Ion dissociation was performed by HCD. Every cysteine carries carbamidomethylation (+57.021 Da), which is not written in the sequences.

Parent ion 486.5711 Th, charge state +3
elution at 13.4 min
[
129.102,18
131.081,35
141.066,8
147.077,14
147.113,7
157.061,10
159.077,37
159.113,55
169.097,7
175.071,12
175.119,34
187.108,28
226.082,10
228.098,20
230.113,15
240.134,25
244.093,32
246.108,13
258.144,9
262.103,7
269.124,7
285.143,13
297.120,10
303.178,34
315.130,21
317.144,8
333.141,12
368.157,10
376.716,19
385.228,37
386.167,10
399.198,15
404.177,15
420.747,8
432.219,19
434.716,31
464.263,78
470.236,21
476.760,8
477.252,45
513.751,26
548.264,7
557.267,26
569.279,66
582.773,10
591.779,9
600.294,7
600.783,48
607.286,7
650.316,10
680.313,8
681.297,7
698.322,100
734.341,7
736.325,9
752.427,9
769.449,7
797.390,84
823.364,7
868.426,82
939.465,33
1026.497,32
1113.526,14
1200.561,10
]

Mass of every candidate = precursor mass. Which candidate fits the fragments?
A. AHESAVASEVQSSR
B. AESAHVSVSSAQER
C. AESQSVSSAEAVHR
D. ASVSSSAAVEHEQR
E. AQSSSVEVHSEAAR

The answer is ASVSSSAAVEHEQR, option D. Count the b and y ions that match: 2 for A, 6 for B, 1 for C, 20 for D and 1 for E.

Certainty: secure, 99%
What each peak is:
- 131.081: a2
- 141.066: b2-H2O
- 147.077: int SS-CO
- 157.061: int SS-H2O
- 159.077: b2
- 159.113: int SV-CO
- 169.097: int SV-H2O
- 175.071: int SS
- 175.119: y1
- 187.108: int SV
- 228.098: int SSA-H2O
- 230.113: int SAA
- 240.134: b3-H2O
- 244.093: int SSS-H2O
- 246.108: int SSA
- 258.144: b3
- 262.103: int SSS
- 285.143: y4++
- 303.178: y2
- 317.144: int SSAA
- 333.141: int SSSA
- 399.198: y6++
- 432.219: y3
- 434.716: y7++
- 470.236: y8++
- 513.751: b11++
- 548.264: y10-H2O++
- 557.267: y10++
- 569.279: y4
- 591.779: y11-H2O++
- 600.783: y11++
- 650.316: y12++
- 680.313: y5-H2O
- 681.297: y5-NH3
- 698.322: y5
- 797.390: y6
- 868.426: y7
- 939.465: y8
- 1113.526: y10
- 1200.561: y11